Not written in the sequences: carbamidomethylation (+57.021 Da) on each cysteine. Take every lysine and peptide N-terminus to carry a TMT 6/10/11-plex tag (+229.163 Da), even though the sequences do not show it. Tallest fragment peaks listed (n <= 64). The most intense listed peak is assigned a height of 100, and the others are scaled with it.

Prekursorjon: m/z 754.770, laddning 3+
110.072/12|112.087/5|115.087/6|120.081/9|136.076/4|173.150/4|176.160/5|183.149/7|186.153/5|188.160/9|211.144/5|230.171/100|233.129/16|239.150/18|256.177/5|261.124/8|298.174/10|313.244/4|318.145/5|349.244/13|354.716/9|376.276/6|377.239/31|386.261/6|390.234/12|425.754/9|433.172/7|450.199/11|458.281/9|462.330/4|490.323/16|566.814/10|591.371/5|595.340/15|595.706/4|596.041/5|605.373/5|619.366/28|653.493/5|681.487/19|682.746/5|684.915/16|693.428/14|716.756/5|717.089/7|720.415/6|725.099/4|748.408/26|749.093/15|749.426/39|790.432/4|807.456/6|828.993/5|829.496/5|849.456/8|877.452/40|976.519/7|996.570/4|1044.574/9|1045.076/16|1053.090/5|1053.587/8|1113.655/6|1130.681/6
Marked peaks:
* 230.171 = whole tag
* 877.452 = b5
* 749.426 = prec-17^3+ 13C
* 377.239 = b1
* 619.366 = b3
* 748.408 = b4
* 681.487 = internal PLLK
* 233.129 = internal PY-28
* 684.915 = y10-17^2+
* 490.323 = b2
* 749.093 = prec-17^3+
* 693.428 = y10^2+
* 349.244 = a1
* 450.199 = y4
* 566.814 = b7^2+
* 120.081 = imm. F
* 261.124 = internal PY
* 849.456 = a5
* 976.519 = b6
* 183.149 = internal PL-28
* 433.172 = y4-17
* 1113.655 = y8-17
* 1130.681 = y8
* 720.415 = a4
* 807.456 = y5
* 112.087 = imm. R-17
* 318.145 = internal PYG
* 256.177 = internal VR
* 211.144 = internal PL
* 591.371 = a3
* 136.076 = imm. Y
* 462.330 = a2
* 790.432 = y5-17
Likeliest peptide: FLEEEVRPLLKPYGN - 99%
Modified residues: only the fixed ones
Formula: C100[13C]8H170N22[15N]2O28
Theoretical neutral mass: 2261.2825 Da
Explained intensity: 68%
Backbone bonds with an ion: 9 of 14
Measured neutral mass: 2261.288 Da
Termini: one end was not made by the enzyme

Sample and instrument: Sampled organism(s): Mus musculus. Recorded for this sample: strain: C57BL/6 background; material: tibialis anterior muscle; health: mixed: healthy and Duchenne muscular dystrophy models; time: 16 weeks of age; multiplexed genotypes: wild type, mdx, mdx52 (3 mice each); fraction: IEF fraction 67. The proteins had been digested by trypsin. For these measurements the instrument was Q Exactive and fragmentation was done by HCD.